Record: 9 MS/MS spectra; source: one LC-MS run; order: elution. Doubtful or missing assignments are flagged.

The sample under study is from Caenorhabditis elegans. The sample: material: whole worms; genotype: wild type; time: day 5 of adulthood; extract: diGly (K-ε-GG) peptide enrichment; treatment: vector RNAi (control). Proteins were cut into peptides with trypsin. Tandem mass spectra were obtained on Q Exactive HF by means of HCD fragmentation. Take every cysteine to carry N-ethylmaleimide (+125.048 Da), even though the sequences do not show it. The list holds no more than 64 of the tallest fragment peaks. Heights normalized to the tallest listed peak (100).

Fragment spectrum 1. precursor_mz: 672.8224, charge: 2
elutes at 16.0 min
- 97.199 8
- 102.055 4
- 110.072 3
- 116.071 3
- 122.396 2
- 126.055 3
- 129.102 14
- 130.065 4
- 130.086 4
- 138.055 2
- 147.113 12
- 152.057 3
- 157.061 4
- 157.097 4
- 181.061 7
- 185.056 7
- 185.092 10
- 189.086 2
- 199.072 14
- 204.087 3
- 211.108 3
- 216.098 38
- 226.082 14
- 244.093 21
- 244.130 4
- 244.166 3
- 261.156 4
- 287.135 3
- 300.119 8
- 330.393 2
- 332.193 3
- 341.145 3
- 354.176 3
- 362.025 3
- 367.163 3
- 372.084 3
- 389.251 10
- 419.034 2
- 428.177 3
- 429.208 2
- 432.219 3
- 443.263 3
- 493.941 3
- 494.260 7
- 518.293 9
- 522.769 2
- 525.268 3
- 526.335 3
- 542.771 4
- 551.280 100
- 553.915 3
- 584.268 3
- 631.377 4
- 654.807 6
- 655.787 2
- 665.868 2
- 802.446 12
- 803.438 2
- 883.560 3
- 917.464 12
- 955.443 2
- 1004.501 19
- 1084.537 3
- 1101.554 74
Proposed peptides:
- NEPSDGNIEK[GG]K [almost certain, 99%]
Mods: a diglycine remnant of ubiquitin on K10 | Cleavage: one end was not made by the enzyme | Order not shown by the fragments: N1-E2, G6-N7
Matched peaks: 551.28 (y9++); 1101.55 (y9+); 216.10 (a2+); 244.09 (b2+); 1004.50 (y8+); 129.10 (y1-H2O+); 226.08 (b2-H2O+); 802.45 (y6+); 147.11 (y1+); 917.46 (y7+); 389.25 (y2+); 185.09 (int. PS); 518.29 (y3+); 300.12 (int. PSD); 102.06 (immonium E); 130.09 (y1-NH3+); 157.10 (int. PS-CO); 631.38 (y4+); 542.77 (y9-NH3++); 341.15 (b3+); 584.27 (int. PSDGNI); 428.18 (b4+)

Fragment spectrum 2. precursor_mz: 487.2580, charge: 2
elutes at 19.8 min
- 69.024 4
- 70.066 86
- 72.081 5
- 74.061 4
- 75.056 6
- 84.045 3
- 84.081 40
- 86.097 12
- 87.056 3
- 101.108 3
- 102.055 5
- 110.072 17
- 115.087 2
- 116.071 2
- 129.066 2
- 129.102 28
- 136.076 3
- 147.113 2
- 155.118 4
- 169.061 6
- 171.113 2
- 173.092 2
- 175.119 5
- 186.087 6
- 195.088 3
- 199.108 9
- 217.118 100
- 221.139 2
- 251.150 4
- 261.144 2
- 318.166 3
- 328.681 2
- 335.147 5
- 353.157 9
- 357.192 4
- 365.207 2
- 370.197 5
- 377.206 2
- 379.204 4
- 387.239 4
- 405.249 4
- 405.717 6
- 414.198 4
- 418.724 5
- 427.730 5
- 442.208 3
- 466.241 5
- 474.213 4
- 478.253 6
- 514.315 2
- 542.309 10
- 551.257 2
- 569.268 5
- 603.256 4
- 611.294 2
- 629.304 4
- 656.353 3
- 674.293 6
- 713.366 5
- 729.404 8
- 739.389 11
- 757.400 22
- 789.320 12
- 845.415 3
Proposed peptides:
- KYIHGGTPT [almost certain, 99%]
Mods: none | Cleavage: one end was not made by the enzyme | Order not shown by the fragments: Y2-I3
Matched peaks: 217.12 (y2+); 70.07 (immonium P); 84.08 (immonium K-NH3); 757.40 (b7+); 110.07 (immonium H); 86.10 (immonium L/I); 739.39 (b7-H2O+); 542.31 (b4+); 353.16 (int. HGGT); 199.11 (y2-H2O+); 729.40 (a7+); 478.25 (precursor-H2O++); 418.72 (b8-H2O++); 569.27 (y6+); 102.06 (y1-H2O+); 427.73 (b8++); 370.20 (b7-H2O++); 74.06 (immonium T); 379.20 (b7++); 251.15 (int. IH); 414.20 (y5-H2O+); 405.25 (b3+); 387.24 (b3-H2O+); 136.08 (immonium Y); 101.11 (a1+); 845.42 (y8+); 656.35 (b6+); 195.09 (int. HG); 318.17 (y3+); 514.32 (a4+); 551.26 (y6-H2O+); 328.68 (b6++)

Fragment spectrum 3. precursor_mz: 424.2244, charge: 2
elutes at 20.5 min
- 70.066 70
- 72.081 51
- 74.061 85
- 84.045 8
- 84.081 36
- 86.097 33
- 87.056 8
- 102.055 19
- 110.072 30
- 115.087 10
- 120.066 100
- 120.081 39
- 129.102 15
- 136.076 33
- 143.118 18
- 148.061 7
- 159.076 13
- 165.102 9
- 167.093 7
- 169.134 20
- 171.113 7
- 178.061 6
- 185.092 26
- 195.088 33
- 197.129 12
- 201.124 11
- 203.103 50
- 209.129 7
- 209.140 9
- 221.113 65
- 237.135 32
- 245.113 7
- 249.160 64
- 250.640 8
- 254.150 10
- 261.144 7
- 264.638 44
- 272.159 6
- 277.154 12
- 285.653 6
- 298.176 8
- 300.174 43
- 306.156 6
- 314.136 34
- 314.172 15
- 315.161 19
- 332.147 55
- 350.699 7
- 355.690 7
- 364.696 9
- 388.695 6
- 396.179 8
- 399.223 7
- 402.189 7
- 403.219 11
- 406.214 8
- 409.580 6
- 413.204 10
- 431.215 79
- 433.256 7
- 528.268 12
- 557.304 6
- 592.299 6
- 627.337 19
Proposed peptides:
- GHHVPVTT [almost certain, 99%]
Mods: none | Cleavage: one end was not made by the enzyme | Order not shown by the fragments: G1-H2
Matched peaks: 120.07 (y1+); 74.06 (immonium T); 431.22 (b4+); 70.07 (immonium P); 221.11 (y2+); 332.15 (b3+); 72.08 (immonium V); 203.10 (y2-H2O+); 264.64 (b5++); 314.14 (b3-H2O+); 195.09 (b2+); 237.14 (int. HV); 110.07 (immonium H); 169.13 (int. VP-CO); 627.34 (b6+); 102.06 (y1-H2O+); 314.17 (b6++); 528.27 (b5+); 197.13 (int. VP); 403.22 (a4+); 201.12 (int. VT); 413.20 (b4-H2O+); 364.70 (b7++); 209.14 (int. HV-CO); 298.18 (int. PVT); 433.26 (int. HVPV); 399.22 (y4-H2O+); 167.09 (a2+); 355.69 (b7-H2O++)

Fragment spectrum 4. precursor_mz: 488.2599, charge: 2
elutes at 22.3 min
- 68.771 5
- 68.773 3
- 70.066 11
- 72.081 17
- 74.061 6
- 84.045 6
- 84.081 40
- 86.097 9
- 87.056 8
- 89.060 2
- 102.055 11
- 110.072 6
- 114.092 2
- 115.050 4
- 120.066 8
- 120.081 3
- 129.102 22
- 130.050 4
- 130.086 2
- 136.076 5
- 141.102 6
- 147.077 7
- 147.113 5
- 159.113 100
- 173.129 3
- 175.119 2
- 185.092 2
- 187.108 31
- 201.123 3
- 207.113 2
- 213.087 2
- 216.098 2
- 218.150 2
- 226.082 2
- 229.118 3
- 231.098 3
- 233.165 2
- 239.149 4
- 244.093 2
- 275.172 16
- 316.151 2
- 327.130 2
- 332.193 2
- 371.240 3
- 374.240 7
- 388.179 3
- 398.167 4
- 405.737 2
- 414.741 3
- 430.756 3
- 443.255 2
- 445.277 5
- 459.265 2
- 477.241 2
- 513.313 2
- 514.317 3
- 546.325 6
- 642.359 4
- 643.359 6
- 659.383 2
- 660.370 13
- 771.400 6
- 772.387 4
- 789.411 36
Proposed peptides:
- SVENTAVGAK [almost certain, 99%]
Mods: none | Cleavage: one end was not made by the enzyme | Order not shown by the fragments: S1-V2
Matched peaks: 159.11 (a2+); 84.08 (immonium K-NH3); 789.41 (y8+); 187.11 (b2+); 129.10 (y1-H2O+); 72.08 (immonium V); 275.17 (y3+); 660.37 (y7+); 102.06 (immonium E); 87.06 (immonium N); 374.24 (y4+); 74.06 (immonium T); 771.40 (y8-H2O+); 84.05 (immonium E-H2O); 546.33 (y6+); 147.11 (y1+); 445.28 (y5+); 772.39 (y8-NH3+); 642.36 (y7-H2O+); 201.12 (y2-NH3+); 229.12 (int. VE); 216.10 (int. NT); 218.15 (y2+); 226.08 (int. EN-H2O); 130.09 (y1-NH3+); 316.15 (b3+); 244.09 (int. EN)

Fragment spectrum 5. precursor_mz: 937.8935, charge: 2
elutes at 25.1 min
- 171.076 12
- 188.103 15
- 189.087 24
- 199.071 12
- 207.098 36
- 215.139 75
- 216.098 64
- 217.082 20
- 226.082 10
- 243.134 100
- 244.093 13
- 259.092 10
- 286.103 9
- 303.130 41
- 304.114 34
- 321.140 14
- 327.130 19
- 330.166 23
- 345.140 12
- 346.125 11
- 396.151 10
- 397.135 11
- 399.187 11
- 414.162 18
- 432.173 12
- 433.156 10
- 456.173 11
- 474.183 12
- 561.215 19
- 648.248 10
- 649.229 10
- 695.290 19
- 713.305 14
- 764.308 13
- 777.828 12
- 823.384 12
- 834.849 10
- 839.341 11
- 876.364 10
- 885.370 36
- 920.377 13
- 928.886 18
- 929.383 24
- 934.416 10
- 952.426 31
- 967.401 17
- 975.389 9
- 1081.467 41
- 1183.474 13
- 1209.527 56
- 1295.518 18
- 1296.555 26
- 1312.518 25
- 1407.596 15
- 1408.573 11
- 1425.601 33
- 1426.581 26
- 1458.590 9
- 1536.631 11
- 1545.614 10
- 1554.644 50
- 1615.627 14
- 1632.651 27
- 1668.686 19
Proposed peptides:
- IESSYDKEEQSEENTS [almost certain, 99%]
Mods: none | Cleavage: one end was not made by the enzyme | Order not shown by the fragments: I1-E2
Matched peaks: 243.13 (b2+); 215.14 (a2+); 216.10 (int. QS); 1209.53 (b10+); 1554.64 (b13+); 303.13 (y3-H2O+); 1081.47 (b9+); 207.10 (y2+); 885.37 (b15++); 304.11 (y3-NH3+); 1425.60 (b12+); 952.43 (b8+); 1632.65 (y14+); 1296.56 (b11+); 929.38 (precursor-NH3++); 189.09 (y2-H2O+); 330.17 (b3+); 217.08 (int. ES); 695.29 (b6+); 327.13 (int. EQS-H2O); 1668.69 (b14+); 561.22 (y5-H2O+); 928.89 (precursor-H2O++); 1295.52 (y11+); 1407.60 (b12-H2O+); 188.10 (int. QS-CO); 1615.63 (y14-NH3+); 321.14 (y3+); 713.31 (b12++); 244.09 (int. EN); 764.31 (y13-H2O++); 823.38 (b7+); 345.14 (int. EQS); 777.83 (b13++); 199.07 (int. ES-H2O); 474.18 (int. EEQS); 432.17 (y4-H2O+); 346.13 (int. SEE); 1536.63 (b13-H2O+); 399.19 (b4-H2O+); 1408.57 (b12-NH3+); 433.16 (y4-NH3+); 648.25 (y6-H2O+); 876.36 (b15-H2O++); 649.23 (y6-NH3+); 259.09 (int. EE); 934.42 (b8-H2O+); 226.08 (int. EN-H2O); 1545.61 (y13+); 834.85 (b14++); 1458.59 (y12+)

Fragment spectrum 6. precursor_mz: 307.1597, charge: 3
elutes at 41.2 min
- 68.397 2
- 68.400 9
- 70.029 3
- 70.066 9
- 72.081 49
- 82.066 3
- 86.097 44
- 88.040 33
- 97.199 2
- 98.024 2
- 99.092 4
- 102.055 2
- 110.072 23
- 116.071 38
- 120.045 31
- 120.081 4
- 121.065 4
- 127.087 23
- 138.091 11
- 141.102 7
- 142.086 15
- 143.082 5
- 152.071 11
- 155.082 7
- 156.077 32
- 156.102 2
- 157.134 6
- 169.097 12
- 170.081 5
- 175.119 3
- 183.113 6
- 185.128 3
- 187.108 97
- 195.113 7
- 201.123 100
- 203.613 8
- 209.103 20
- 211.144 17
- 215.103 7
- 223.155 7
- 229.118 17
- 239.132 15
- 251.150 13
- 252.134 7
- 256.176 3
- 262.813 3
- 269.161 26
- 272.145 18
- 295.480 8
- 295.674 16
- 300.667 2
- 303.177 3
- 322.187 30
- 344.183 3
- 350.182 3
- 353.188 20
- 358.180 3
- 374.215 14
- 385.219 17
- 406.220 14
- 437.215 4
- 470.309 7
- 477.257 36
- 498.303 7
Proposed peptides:
- DVDLAHIH [almost certain, 99%]
Mods: none | Cleavage: one end was not made by the enzyme | Order not shown by the fragments: D1-V2
Matched peaks: 201.12 (int. DL-CO); 187.11 (a2+); 72.08 (immonium V); 86.10 (immonium L/I); 477.26 (y4+); 88.04 (a1+); 156.08 (y1+); 322.19 (int. LAH); 269.16 (y2+); 110.07 (immonium H); 209.10 (int. AH); 353.19 (y6++); 229.12 (int. DL); 295.67 (y5++); 239.13 (y4++); 406.22 (y3+); 251.15 (y2-H2O+); 203.61 (y3++); 215.10 (b2+); 157.13 (int. LA-CO); 437.22 (int. DLAH); 185.13 (int. LA); 344.18 (y6-H2O++)

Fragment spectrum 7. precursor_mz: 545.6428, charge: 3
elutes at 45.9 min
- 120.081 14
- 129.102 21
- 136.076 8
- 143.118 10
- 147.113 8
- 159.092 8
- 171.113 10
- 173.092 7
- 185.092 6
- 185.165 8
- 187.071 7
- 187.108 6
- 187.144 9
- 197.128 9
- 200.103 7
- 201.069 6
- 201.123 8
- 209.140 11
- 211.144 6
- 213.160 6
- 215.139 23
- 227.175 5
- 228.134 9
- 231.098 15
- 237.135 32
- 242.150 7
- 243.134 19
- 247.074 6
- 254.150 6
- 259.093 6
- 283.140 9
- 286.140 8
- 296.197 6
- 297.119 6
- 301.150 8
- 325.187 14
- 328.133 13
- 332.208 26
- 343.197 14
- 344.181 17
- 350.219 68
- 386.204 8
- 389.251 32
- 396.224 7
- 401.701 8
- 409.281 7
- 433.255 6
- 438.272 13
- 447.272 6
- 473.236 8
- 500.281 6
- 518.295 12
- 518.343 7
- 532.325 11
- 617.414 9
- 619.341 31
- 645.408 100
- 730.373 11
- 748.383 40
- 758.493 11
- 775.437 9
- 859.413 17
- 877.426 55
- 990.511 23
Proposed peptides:
- HVIPVVIEETEK[GG]K [almost certain, 98%]
Mods: a diglycine remnant of ubiquitin on K12 | Cleavage: one end was not made by the enzyme | Order not shown by the fragments: H1-V2
Matched peaks: 645.41 (b6+); 350.22 (b3+); 877.43 (y6+); 748.38 (y5+); 389.25 (y2+); 237.14 (b2+); 619.34 (y4+); 332.21 (b3-H2O+); 990.51 (y7+); 215.14 (int. IE-CO); 129.10 (y1-H2O+); 243.13 (int. IE); 859.41 (y6-H2O+); 231.10 (int. ET); 518.30 (y3+); 758.49 (b7+); 730.37 (y5-H2O+); 209.14 (a2+); 197.13 (int. PV); 617.41 (a6+); 147.11 (y1+); 185.17 (int. VI-CO); 473.24 (int. TEK[GG]); 409.28 (int. VIPV); 296.20 (int. PVV); 500.28 (y3-H2O+); 447.27 (b4+); 259.09 (int. EE); 213.16 (int. VI); 211.14 (int. IP)

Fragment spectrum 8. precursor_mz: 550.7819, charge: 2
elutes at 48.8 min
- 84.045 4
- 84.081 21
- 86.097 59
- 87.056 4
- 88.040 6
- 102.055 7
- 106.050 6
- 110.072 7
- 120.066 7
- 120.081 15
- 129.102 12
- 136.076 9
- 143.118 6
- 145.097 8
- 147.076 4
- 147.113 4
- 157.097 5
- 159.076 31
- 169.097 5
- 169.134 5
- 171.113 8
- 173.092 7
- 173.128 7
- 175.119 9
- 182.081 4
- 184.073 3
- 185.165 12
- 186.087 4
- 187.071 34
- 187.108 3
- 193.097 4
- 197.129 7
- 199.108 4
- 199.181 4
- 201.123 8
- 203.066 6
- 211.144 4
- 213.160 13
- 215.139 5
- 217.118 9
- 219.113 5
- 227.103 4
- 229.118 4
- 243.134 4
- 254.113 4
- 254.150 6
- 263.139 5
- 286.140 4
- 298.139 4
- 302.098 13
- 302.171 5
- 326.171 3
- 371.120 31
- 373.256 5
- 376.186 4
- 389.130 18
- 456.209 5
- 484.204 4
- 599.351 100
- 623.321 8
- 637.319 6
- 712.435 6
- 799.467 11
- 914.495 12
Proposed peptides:
- DADSIPEVVR [almost certain, 99%]
Mods: none | Cleavage: one end was not made by the enzyme | Order not shown by the fragments: D1-A2, P6-E7
Matched peaks: 599.35 (y5+); 86.10 (immonium L/I); 187.07 (b2+); 371.12 (b4-H2O+); 159.08 (a2+); 389.13 (b4+); 302.10 (b3+); 914.50 (y8+); 799.47 (y7+); 175.12 (y1+); 201.12 (int. SI); 102.06 (immonium E); 173.13 (int. SI-CO); 88.04 (a1+); 712.44 (y6+); 203.07 (int. DS); 373.26 (y3+); 84.05 (immonium E-H2O); 484.20 (b5-H2O+); 229.12 (int. EV); 199.11 (int. PE-CO); 227.10 (int. PE); 211.14 (int. IP); 326.17 (int. PEV)

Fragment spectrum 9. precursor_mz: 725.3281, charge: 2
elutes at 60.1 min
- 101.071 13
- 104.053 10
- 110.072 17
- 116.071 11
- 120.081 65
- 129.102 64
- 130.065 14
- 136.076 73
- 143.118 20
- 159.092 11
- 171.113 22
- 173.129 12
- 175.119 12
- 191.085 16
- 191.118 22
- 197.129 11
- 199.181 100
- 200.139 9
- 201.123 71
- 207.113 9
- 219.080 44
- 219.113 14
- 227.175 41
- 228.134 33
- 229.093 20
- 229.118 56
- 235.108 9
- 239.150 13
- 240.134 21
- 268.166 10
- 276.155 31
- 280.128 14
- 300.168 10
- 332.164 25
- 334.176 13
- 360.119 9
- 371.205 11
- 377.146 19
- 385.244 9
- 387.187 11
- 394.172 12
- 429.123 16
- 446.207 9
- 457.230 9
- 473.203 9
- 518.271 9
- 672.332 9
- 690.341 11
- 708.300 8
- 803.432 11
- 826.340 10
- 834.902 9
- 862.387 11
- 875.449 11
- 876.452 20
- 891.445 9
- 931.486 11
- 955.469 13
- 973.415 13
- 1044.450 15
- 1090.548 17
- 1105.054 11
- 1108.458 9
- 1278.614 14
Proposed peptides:
- DLIDMGDGK[GG]SLGD [about even, 55%]
- other [about even, 45%]
Matched peaks: 201.12 (a2+); 229.12 (b2+); 690.34 (y6+); 862.39 (y8+); 104.05 (immonium M); 1108.46 (y10+); 457.23 (b4+); 672.33 (y6-H2O+)